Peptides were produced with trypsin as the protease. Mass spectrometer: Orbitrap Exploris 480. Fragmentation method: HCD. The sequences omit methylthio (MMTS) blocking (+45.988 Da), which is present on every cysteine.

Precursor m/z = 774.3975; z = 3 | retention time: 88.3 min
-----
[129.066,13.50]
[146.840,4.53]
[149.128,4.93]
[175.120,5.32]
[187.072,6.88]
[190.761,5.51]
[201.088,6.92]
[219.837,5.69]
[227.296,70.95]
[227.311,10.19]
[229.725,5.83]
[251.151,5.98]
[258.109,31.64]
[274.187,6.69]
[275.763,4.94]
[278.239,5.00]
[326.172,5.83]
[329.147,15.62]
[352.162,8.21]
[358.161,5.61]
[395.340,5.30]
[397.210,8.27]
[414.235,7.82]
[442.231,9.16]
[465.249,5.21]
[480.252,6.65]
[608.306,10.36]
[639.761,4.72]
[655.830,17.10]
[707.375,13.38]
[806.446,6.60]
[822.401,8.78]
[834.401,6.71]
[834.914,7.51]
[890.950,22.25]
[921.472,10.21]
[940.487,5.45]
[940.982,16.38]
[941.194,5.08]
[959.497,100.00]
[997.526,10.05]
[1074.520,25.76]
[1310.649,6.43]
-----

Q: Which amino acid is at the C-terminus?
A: Arginine [R].

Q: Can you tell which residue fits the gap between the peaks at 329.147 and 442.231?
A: That is a gap of 113.084, so it matches leucine or isoleucine (L/I) (residue mass 113.084).

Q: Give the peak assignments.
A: 129.07 -> b2 | 175.12 -> y1 | 187.07 -> int. GE | 201.09 -> int. EA | 251.15 -> int. IH | 258.11 -> b3 | 274.19 -> y2 | 329.15 -> b4 | 352.16 -> int. HVD | 358.16 -> int. IED | 414.24 -> a5 | 442.23 -> b5 | 465.25 -> int. DIHV | 480.25 -> y8²⁺ | 655.83 -> y11²⁺ | 834.40 -> y14²⁺ | 890.95 -> y15²⁺ | 940.49 -> y16²⁺ | 959.50 -> y8 | 1074.52 -> y9 | 1310.65 -> y11

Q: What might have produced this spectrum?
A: AGEALVIEDIHVDPPQAYEVR, confident

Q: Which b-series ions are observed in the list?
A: b2, b3, b4 and b5.

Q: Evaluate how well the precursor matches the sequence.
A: Calculated m/z: 774.3973; error: +0.3 ppm.

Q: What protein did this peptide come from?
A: Alcohol dehydrogenase-like 1 (At1g22430, Q9SK86), residues 24 to 44; the same sequence is also encoded elsewhere (other genes: 2).